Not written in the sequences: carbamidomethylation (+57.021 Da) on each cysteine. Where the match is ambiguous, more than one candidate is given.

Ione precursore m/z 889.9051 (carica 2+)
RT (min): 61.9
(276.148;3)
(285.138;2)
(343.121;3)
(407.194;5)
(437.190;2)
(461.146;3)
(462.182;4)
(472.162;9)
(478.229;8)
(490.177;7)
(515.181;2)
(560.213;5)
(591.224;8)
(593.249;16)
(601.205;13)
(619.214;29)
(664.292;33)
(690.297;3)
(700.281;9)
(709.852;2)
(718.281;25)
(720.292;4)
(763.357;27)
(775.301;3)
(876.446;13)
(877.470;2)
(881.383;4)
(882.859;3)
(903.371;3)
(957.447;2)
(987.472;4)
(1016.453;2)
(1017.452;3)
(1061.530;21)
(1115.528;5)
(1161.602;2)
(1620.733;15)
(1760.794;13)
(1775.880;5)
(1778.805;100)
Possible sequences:
  SASDEEVGQLVADAMEK 0.99
PTMs: none
Formula: C72H119N19O31S
Calculated mass: 1777.8040 Da
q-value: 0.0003
Residues whose order the peaks leave open: S1-A2, S3-D4, E16-K17
Marked peaks:
y(2) 276.148
b(4)-18 343.121
y(3) 407.194
internal SDEE 461.146
a(5) 462.182
b(5)-18 472.162
y(4) 478.229
b(5) 490.177
a(6) 591.224
y(5) 593.249
b(6)-18 601.205
b(6) 619.214
y(6) 664.292
b(7)-18 700.281
y(13)^2 709.852
b(7) 718.281
y(7) 763.357
b(8) 775.301
y(8) 876.446
parent-17^2 881.383
b(9) 903.371
y(9)-17 987.472
b(10) 1016.453
y(10) 1061.530
b(11) 1115.528
y(15) 1620.733
parent 1778.805

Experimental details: The protein sample was treated with trypsin for digestion.